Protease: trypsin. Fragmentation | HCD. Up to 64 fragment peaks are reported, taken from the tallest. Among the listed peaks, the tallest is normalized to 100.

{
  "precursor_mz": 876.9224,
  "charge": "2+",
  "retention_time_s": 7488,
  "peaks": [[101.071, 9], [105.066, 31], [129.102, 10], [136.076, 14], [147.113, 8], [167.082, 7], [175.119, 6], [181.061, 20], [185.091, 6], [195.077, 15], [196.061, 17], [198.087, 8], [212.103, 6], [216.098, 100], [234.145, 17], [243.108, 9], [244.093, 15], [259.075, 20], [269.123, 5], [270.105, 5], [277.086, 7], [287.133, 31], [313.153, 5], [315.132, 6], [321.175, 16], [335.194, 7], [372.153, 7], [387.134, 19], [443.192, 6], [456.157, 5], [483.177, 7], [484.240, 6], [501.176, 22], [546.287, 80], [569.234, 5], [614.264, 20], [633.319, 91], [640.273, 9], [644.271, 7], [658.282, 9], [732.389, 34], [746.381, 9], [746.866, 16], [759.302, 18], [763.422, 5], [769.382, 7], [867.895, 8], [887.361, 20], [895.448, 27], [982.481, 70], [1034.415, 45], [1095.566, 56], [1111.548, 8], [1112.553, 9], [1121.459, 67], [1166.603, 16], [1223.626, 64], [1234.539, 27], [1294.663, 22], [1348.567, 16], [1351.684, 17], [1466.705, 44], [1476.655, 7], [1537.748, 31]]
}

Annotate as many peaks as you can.
y1 +K: 147.113
y2 +S: 234.145
y3 +T: 335.194
y5 +PN: 546.287
y6 +S: 633.319
y7 +V: 732.389
y8 +Y: 895.448
y9 +S: 982.481
y10 +L: 1095.566
y11 +A: 1166.603
y12 +G: 1223.626
y13 +A: 1294.663
y14 +G: 1351.684
y15 +N[+0.9840]: 1466.705
y16 +A: 1537.748
y16²⁺: 769.382
b2 +SQ: 216.098
b3 +A: 287.133
b8: 658.282
y1-H2O: 129.102
b2-H2O: 198.087
b3-H2O: 269.123
b3-NH3: 270.105
b7-H2O: 569.234
b8-H2O: 640.273
int. SP-H2O: 167.082
int. SP: 185.091
int. PN: 212.103
int. AN[+0.9840]G: 244.093
int. QAN[+0.9840]: 315.132
int. QAN[+0.9840]G: 372.153
imm Q: 101.071
imm Y: 136.076

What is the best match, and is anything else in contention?
SQAN[+0.9840]GAGALSYVSPNTSK
ID confidence: 0.99
Not ruled out: none found

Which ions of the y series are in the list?
y1, y2, y3, y5, y6, y7, y8, y9, y10, y11, y12, y13, y14, y15 and y16.